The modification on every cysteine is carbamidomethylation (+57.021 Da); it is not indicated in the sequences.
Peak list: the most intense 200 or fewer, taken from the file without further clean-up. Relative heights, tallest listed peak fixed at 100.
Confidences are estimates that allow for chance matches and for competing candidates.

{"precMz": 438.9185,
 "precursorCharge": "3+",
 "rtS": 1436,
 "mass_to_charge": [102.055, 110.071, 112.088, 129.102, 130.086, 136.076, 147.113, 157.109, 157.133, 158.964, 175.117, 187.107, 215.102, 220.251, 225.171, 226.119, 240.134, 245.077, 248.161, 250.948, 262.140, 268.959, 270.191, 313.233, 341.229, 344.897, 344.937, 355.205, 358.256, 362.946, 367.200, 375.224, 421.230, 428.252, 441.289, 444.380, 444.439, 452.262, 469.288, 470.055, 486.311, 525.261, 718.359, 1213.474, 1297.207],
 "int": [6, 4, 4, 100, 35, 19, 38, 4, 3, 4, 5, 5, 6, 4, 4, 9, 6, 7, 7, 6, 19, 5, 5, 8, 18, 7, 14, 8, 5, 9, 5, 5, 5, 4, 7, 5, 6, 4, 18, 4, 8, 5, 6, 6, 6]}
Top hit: RLAQKEDVLDK, firm, 99%
PTMs: none
Chemical formula: C56H99N17O19
Precursor error: +2.5 ppm
Intensity explained: 60%
Bond coverage: 8 of 10
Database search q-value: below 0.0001
From protein: Ribonuclease Y (rny, A0A0B7GVG2)
Observed mass: 1313.734 Da
Ions assigned: 147.113 = y1 | 262.140 = y2 | 375.224 = y3 | 718.359 = y6 | 270.191 = b2 | 341.229 = b3 | 469.288 = b4 | 421.230 = b7++ | 129.102 = y1-H2O | 130.086 = y1-NH3 | 452.262 = b4-NH3 | 355.205 = b6-NH3++ | 313.233 = a3 | 102.055 = Imm-E | 112.088 = Imm-R-NH3

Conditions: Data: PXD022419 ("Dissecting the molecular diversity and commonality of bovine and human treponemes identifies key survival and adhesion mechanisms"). Proteolytic enzyme: trypsin. The instrument used was Q Exactive.